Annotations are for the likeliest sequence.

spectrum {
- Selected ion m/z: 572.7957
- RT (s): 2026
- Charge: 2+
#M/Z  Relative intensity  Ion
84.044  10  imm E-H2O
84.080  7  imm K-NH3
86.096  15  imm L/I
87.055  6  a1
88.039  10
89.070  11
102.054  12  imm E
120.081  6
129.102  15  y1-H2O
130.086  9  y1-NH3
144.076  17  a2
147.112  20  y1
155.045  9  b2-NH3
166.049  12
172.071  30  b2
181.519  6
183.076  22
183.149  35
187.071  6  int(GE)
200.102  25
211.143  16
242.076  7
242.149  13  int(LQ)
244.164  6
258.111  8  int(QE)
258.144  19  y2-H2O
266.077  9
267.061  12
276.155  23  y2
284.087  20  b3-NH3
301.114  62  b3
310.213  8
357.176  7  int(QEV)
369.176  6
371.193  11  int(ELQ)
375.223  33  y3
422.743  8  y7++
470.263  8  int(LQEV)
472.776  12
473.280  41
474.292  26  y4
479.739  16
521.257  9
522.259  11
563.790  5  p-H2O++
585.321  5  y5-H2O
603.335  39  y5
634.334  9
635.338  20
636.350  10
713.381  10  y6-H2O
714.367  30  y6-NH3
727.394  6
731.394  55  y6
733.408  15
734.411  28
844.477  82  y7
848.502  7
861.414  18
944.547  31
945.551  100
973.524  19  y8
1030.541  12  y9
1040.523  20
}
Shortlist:
1. NGELQEVVEK	0.99
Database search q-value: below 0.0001
Protein match: Monothiol glutaredoxin-S14 (KIW84_033446, A0A9D4XWX3)
Organism: Pisum sativum
Measured neutral mass: 1143.577 Da

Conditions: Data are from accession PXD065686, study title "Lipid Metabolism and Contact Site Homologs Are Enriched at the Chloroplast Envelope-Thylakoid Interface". The sample material stems from Lathyrus oleraceus. Sample conditions: material: chloroplast membrane fraction; extract: sucrose gradient membrane fraction, in-gel tryptic digest. Digestion of the proteins employed trypsin. Instrument = Orbitrap Eclipse.